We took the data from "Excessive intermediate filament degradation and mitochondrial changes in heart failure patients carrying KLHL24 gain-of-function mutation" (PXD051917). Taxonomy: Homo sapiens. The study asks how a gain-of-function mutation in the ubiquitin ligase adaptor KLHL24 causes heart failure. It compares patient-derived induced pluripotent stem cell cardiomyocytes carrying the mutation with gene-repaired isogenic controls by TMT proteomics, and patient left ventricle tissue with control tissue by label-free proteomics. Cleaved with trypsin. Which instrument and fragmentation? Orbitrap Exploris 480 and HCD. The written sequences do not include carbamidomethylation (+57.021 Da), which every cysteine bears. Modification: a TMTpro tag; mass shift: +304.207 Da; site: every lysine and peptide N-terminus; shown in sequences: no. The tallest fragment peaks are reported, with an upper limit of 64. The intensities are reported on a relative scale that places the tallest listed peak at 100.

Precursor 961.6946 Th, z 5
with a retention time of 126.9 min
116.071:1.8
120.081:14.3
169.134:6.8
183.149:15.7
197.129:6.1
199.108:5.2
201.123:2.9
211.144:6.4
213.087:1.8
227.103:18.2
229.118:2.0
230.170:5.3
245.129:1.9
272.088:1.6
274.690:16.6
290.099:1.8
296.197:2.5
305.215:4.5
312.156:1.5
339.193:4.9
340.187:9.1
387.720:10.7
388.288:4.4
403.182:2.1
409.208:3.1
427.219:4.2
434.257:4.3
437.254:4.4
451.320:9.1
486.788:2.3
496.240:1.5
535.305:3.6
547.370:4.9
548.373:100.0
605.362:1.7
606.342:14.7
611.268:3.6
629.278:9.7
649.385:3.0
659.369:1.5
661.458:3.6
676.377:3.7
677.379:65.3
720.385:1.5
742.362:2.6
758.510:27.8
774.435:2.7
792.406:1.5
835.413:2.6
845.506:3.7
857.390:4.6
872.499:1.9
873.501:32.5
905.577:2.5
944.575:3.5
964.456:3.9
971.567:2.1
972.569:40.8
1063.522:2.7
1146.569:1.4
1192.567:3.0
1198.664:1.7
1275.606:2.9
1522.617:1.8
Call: ETAAPVVPELSSDIDSSNFDDIEDDKGDVETFPIPK, 90%
Modified residues: only the fixed ones; Molecular formula: C193[13C]21H334N42[15N]6O75; Precursor mass error: +0.9 ppm; Share of listed intensity explained: 85%; Backbone bonds with an ion: 13 of 35; Source protein: Rho-associated protein kinase 2 (ROCK2, O75116); Residues: 366-401; Species: Homo sapiens; Neutral mass: 4803.437 Da
Fragment ions: 120.081 (immonium F), 169.134 (internal PV-CO), 183.149 (internal PI-CO), 197.129 (internal PV), 199.108 (internal PE-CO), 201.123 (internal LS), 211.144 (internal PI), 227.103 (internal PE), 229.118 (internal DI), 245.129 (internal FP), 272.088 (internal SSD-H2O), 274.690 (y2 2+), 290.099 (internal SSD), 296.197 (internal PVV), 305.215 (tag ion), 340.187 (internal PEL), 403.182 (internal LSSD), 427.219 (internal PELS), 434.257 (b1), 451.320 (y1), 535.305 (b2), 548.373 (y2), 605.362 (internal DKG), 606.342 (b3), 629.278 (internal PELSSD), 649.385 (a4), 659.369 (b4-H2O), 661.458 (y3), 677.379 (b4), 720.385 (internal DDKG), 758.510 (y4), 774.435 (b5), 792.406 (internal EDDK), 845.506 (a6), 873.501 (b6), 905.577 (y5), 944.575 (a7), 972.569 (b7), 1198.664 (b9)